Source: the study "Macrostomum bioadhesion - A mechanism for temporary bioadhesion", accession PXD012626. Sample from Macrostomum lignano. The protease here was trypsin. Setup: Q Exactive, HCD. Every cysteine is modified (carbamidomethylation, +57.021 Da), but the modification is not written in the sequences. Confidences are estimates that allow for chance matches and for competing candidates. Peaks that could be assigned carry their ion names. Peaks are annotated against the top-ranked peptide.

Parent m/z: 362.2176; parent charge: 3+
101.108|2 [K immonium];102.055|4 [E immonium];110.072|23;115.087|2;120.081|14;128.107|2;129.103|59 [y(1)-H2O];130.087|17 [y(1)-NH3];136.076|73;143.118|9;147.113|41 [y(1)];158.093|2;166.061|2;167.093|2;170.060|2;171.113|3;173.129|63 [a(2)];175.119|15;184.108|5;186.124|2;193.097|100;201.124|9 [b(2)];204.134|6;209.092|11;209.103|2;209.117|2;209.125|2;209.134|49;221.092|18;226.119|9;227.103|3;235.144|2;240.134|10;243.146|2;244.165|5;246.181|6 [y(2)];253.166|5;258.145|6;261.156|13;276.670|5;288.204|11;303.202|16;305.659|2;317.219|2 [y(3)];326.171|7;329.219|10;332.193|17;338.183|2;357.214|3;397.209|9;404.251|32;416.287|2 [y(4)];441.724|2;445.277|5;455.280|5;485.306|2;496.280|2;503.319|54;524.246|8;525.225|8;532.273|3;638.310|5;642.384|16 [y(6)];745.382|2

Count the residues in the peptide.
The peptide is 10 residues long.

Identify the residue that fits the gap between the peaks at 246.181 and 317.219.
The spacing comes out at 71.038. That corresponds to alanine (A), residue mass 71.037.

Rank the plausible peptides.
SLNKPEVAVK
Match confidence: very high
Likely also present: MGHAGAIIAGGK (3+, m/z 361.53): y(2) (204.134); y(3) (261.156); y(4) (332.193); y(5) (445.277); b(6) (525.225); b(7) (638.310)